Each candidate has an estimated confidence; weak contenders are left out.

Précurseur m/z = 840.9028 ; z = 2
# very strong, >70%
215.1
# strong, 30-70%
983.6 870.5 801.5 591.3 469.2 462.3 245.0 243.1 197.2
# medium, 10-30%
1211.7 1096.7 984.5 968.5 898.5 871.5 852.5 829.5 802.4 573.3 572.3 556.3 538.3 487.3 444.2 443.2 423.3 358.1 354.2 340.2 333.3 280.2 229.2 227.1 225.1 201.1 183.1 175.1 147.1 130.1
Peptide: ELEDLLS[Phospho]PLEESVK - 99%
Modified residues: phosphorylation on S7
Monoisotopic mass: 1679.7907 Da
Organism: Mus musculus
Measured neutral mass: 1679.791 Da
Order not shown by the fragments: E1-L2, E3-D4, P8-L9, S12-V13
Interpreted peaks:
147.1,y1
333.3,y3
462.3,y4
591.3,y5
801.5,y7
968.5,y8
243.1,b2
487.3,b4
130.1,y1-17
229.2,y2-17
870.5,y8-98
983.6,y9-98
1096.7,y10-98
1211.7,y11-98
225.1,b2-18
354.2,b3-18
469.2,b4-18
215.1,a2
572.3,a5
802.4,y7 M+1
871.5,y8-98 M+1
984.5,y9-98 M+1

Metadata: Sampled organism(s): Mus musculus. Recorded on Orbitrap Fusion Lumos. MS2 resolution: low (0.5 m/z tolerance).